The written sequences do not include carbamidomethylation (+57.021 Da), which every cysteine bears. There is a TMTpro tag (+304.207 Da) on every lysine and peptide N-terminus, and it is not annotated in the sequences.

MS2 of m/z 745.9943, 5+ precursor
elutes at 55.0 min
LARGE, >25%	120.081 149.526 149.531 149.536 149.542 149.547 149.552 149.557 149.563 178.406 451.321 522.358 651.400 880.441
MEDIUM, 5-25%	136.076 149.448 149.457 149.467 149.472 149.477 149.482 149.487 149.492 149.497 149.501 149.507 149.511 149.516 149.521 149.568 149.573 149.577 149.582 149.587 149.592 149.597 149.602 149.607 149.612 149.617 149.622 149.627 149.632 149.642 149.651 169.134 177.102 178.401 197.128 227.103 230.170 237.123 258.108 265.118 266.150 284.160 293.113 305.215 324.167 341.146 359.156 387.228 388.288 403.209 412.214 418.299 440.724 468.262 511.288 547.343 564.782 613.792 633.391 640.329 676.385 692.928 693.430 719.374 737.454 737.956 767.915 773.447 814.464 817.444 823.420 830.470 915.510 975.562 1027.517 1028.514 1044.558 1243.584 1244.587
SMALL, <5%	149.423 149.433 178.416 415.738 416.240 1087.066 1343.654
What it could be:
  LEEM[Oxidation]GFTDVGPENKPVSVQETYEAK, secure, 99%
Mods: oxidation on M4
Chemical formula: C146[13C]21H264N32[15N]6O54S
Calculated mass: 3724.9327 Da
Matched intensity: 32%
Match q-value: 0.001
Source protein: Septin-10 (SEPTIN10, Q9P0V9)
Location: 327-351
Species: Homo sapiens
Neutral mass: 3724.935 Da
Order taken from the database: T7-D8, V9-Q19
Fragment ions:
- imm F, 120.081
- imm Y, 136.076
- int(PVS-H2O), 266.150
- int(PVS), 284.160
- intact tag, 305.215
- int(PEN), 341.146
- int(QET), 359.156
- b1+, 418.299
- y1+, 451.321
- int(PVSVQ), 511.288
- y2+, 522.358
- b2+, 547.343
- y3-H2O+, 633.391
- int(PVSVQE), 640.329
- y3+, 651.400
- b3+, 676.385
- int(PENK), 773.447
- y4+, 814.464
- b4+, 823.420
- b5+, 880.441
- y5+, 915.510
- b6+, 1027.517
- b6+ M+1, 1028.514
- y6+, 1044.558
- b8+, 1243.584
- b8+ M+1, 1244.587

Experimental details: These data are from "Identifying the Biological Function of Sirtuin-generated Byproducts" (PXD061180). Derived from Homo sapiens. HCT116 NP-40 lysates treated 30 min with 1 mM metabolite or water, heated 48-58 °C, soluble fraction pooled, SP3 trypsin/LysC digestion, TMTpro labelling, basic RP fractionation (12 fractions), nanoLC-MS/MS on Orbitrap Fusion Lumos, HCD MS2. Sample conditions: strain: HCT116; material: cell lysate; extract: soluble fraction after 48-58 °C heat gradient; multiplexed treatments: water control, O-acetyl-ADP-ribose, ADP-ribose, nicotinamide, NAD, AMP (1 mM each). The proteins were cleaved with trypsin. Fragment spectra were generated by HCD and measured on Orbitrap Fusion Lumos.